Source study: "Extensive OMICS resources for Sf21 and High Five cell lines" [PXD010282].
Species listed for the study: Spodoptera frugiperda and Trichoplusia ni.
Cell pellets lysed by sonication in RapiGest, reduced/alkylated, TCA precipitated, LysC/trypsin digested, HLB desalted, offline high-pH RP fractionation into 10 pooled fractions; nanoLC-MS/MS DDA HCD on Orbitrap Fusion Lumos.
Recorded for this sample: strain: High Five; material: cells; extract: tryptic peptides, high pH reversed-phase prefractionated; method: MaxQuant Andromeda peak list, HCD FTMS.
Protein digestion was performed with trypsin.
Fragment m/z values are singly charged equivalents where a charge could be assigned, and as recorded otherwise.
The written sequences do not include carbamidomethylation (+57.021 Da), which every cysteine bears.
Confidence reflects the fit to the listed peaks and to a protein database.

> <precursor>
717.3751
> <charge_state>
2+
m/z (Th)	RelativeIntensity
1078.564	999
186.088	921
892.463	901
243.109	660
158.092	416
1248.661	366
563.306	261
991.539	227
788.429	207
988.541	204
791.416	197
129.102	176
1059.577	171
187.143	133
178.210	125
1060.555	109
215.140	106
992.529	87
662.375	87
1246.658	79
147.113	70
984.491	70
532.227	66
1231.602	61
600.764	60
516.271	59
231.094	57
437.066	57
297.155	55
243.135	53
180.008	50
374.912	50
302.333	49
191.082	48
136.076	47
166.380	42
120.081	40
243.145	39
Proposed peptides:
1. NAGLSVTEVSDITK	confident, 99%
Monoisotopic mass: 1432.7409 Da
Precursor mass error: -3.7 ppm
Intensity explained: 76%
Bonds covered: 9 of 13
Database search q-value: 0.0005
Protein: Bifunctional purine biosynthesis protein ATIC (LOC113500912, A0A7E5WBW0)
Residues: 44-57
Species: Trichoplusia ni
Residues the ladder does not order: N1-A2, S10-T13
Labelled peaks: 129.102 is y1-H2O, 147.113 is y1, 158.092 is a2, 186.088 is b2, 187.143 is int IT-CO, 215.140 is int IT, 243.109 is b3, 563.306 is y5, 662.375 is y6, 791.416 is y7, 892.463 is y8, 991.539 is y9, 1060.555 is y10-H2O, 1078.564 is y10, 1248.661 is y12